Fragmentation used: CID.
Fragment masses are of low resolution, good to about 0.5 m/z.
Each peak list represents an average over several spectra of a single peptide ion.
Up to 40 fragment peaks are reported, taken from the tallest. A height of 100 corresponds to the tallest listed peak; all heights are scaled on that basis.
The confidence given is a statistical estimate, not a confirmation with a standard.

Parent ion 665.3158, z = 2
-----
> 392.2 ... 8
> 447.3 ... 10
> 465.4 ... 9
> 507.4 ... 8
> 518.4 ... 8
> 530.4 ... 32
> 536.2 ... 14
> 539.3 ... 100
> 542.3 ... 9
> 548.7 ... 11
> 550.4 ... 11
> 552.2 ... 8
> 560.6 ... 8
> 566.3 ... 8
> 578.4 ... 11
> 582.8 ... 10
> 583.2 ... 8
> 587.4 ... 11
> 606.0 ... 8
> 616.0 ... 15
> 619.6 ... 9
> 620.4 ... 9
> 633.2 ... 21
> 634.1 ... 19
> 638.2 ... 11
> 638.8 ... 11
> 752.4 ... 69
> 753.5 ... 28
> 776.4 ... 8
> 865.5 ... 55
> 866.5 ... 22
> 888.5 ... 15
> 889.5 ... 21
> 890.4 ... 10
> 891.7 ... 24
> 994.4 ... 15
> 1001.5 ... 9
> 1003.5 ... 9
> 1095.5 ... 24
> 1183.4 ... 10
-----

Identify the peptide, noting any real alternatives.
FSTELTDEM[Oxidation]IK
Probability correct: 0.99
Competing matches: none found

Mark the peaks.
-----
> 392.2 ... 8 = unknown
> 447.3 ... 10 = b4-H2O
> 465.4 ... 9 = b4
> 507.4 ... 8 = unknown
> 518.4 ... 8 = unknown
> 530.4 ... 32 = unknown
> 536.2 ... 14 = y4
> 539.3 ... 100 = y9-H2O(2+)
> 542.3 ... 9 = unknown
> 548.7 ... 11 = unknown
> 550.4 ... 11 = unknown
> 552.2 ... 8 = unknown
> 560.6 ... 8 = unknown
> 566.3 ... 8 = unknown
> 578.4 ... 11 = b5
> 582.8 ... 10 = unknown
> 583.2 ... 8 = unknown
> 587.4 ... 11 = unknown
> 606.0 ... 8 = unknown
> 616.0 ... 15 = unknown
> 619.6 ... 9 = unknown
> 620.4 ... 9 = unknown
> 633.2 ... 21 = y5-H2O
> 634.1 ... 19 = unknown
> 638.2 ... 11 = unknown
> 638.8 ... 11 = unknown
> 752.4 ... 69 = y6
> 753.5 ... 28 = y6 iso1
> 776.4 ... 8 = b7-H2O
> 865.5 ... 55 = y7
> 866.5 ... 22 = y7 iso1
> 888.5 ... 15 = unknown
> 889.5 ... 21 = unknown
> 890.4 ... 10 = unknown
> 891.7 ... 24 = unknown
> 994.4 ... 15 = y8
> 1001.5 ... 9 = unknown
> 1003.5 ... 9 = unknown
> 1095.5 ... 24 = y9
> 1183.4 ... 10 = b10
-----

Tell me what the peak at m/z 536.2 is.
Identity of m/z 536.2: y4 - the last 4 residues (EMIK), charge 1+.

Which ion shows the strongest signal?
The m/z 539.3 peak is y9-H2O(2+), meaning the last 9 residues (TELTDEMIK), charge 2+ after loss of water.

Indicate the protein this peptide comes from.
Succinyl-diaminopimelate desuccinylase (dapE, P0AED7), residues 258 to 268.

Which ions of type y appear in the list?
y4, y6, y7, y8 and y9.